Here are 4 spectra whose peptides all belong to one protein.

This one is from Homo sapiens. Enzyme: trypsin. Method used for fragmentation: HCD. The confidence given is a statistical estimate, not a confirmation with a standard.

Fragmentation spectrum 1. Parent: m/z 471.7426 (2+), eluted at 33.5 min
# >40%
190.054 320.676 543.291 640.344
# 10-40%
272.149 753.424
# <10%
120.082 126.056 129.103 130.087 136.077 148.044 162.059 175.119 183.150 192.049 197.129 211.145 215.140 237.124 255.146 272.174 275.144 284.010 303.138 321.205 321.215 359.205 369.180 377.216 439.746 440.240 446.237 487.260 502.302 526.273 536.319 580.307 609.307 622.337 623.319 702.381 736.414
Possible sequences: {"[Acetyl]-M[Oxidation]IPPSSPR": "near certain, 99%"}
What each peak is: 175.119 is y(1) | 272.174 is y(2) | 359.205 is y(3) | 446.237 is y(4) | 543.291 is y(5) | 272.149 is y(5)++ | 640.344 is y(6) | 320.676 is y(6)++ | 753.424 is y(7) | 377.216 is y(7)++ | 190.054 is b(1) | 303.138 is b(2) | 255.146 is y(2)-NH3 | 622.337 is y(6)-H2O | 623.319 is y(6)-NH3 | 162.059 is a(1) | 275.144 is a(2) | 183.150 is int(IP-CO) | 211.145 is int(IP) | 369.180 is int(PPSS)

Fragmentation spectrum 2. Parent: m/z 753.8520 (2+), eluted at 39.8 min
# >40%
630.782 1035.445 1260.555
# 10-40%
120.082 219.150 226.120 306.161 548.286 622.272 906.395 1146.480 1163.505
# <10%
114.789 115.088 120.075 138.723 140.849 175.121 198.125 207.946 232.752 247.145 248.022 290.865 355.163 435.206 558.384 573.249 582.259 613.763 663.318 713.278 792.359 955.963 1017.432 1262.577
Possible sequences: {"FVPQENEDLEMR": "near certain, 99%"}
What each peak is: 175.121 is y(1) | 306.161 is y(2) | 435.206 is y(3) | 548.286 is y(4) | 663.318 is y(5) | 792.359 is y(6) | 906.395 is y(7) | 1035.445 is y(8) | 1163.505 is y(9) | 582.259 is y(9)++ | 1260.555 is y(10) | 630.782 is y(10)++ | 247.145 is b(2) | 1017.432 is y(8)-H2O | 1146.480 is y(9)-NH3 | 573.249 is y(9)-H2O++ | 622.272 is y(10)-NH3++ | 219.150 is a(2) | 198.125 is int(PQ-CO) | 226.120 is int(PQ) | 355.163 is int(PQE) | 713.278 is int(PQENED) | 120.082 is F immonium

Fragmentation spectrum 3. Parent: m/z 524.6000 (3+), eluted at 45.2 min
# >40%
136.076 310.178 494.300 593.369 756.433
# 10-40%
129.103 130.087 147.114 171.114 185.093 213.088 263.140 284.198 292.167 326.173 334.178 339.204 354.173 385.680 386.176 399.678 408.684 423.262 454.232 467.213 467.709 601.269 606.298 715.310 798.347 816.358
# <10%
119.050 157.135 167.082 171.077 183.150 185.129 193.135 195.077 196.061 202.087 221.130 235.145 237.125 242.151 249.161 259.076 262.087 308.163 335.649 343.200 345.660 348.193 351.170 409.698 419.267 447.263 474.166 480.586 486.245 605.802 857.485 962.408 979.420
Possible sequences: {"DPLQM[Oxidation]NTYVALYK": "near certain, 98%"}
What each peak is: 147.114 is y(1) | 310.178 is y(2) | 423.262 is y(3) | 494.300 is y(4) | 593.369 is y(5) | 756.433 is y(6) | 857.485 is y(7) | 213.088 is b(2) | 326.173 is b(3) | 454.232 is b(4) | 601.269 is b(5) | 715.310 is b(6) | 816.358 is b(7) | 979.420 is b(8) | 129.103 is y(1)-H2O | 130.087 is y(1)-NH3 | 292.167 is y(2)-H2O | 195.077 is b(2)-H2O | 308.163 is b(3)-H2O | 798.347 is b(7)-H2O | 185.093 is a(2) | 157.135 is int(AL-CO) | 171.114 is int(VA) | 185.129 is int(AL) | 235.145 is int(YV-CO) | 242.151 is int(LQ) | 262.087 is int(M[Oxidation]N) | 263.140 is int(YV) | 284.198 is int(VAL) | 334.178 is int(YVA) | 339.204 is int(PLQ) | 348.193 is int(ALY) | 447.263 is int(YVAL) | 136.076 is Y immonium

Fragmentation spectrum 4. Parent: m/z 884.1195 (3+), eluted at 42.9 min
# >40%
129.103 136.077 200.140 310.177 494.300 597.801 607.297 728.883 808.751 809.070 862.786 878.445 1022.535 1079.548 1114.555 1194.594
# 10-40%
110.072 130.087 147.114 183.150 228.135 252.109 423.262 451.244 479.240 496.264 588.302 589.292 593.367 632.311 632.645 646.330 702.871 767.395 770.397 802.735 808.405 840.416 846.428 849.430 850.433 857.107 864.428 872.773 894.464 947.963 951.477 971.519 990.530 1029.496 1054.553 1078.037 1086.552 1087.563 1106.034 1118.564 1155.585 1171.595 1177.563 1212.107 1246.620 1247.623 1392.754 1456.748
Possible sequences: {"NINHQGSLSKDPLQM[Oxidation]NTYVALYK": "near certain, 99%"}
What each peak is: 147.114 is y(1) | 310.177 is y(2) | 423.262 is y(3) | 494.300 is y(4) | 593.367 is y(5) | 971.519 is y(8) | 1118.564 is y(9) | 1246.620 is y(10) | 1456.748 is y(12) | 728.883 is y(12)++ | 850.433 is y(14)++ | 1022.535 is y(18)++ | 1086.552 is y(19)++ | 770.397 is y(20)+++ | 1212.107 is y(21)++ | 808.405 is y(21)+++ | 228.135 is b(2) | 479.240 is b(4) | 607.297 is b(5) | 864.428 is b(8) | 951.477 is b(9) | 1079.548 is b(10) | 1194.594 is b(11) | 597.801 is b(11)++ | 646.330 is b(12)++ | 702.871 is b(13)++ | 840.416 is b(15)++ | 947.963 is b(17)++ | 1029.496 is b(18)++ | 1114.555 is b(20)++ | 129.103 is y(1)-H2O | 130.087 is y(1)-NH3 | 1392.754 is y(12)-CH4SO | 990.530 is y(18)-CH4SO++ | 1054.553 is y(19)-CH4SO++ | 1078.037 is y(19)-NH3++ | 589.292 is b(5)-H2O | 846.428 is b(8)-H2O | 1177.563 is b(11)-NH3 | 1106.034 is b(20)-NH3++ | 200.140 is a(2) | 451.244 is a(4) | 862.786 is precursor-CH4SO+++ | 878.445 is precursor-NH3+++ | 252.109 is int(NH) | 110.072 is H immonium | 136.077 is Y immonium | 1247.623 is y(10) M+1

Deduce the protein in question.
SH3 and cysteine-rich domain-containing protein (STAC, Q99469).

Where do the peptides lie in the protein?
MIPPSSPR (1-8), NINHQGSLSKDPLQMNTYVALYK (273-295), DPLQMNTYVALYK (283-295), FVPQENEDLEMR (296-307).

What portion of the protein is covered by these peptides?
Coverage by residue: 43 of 402 (11%).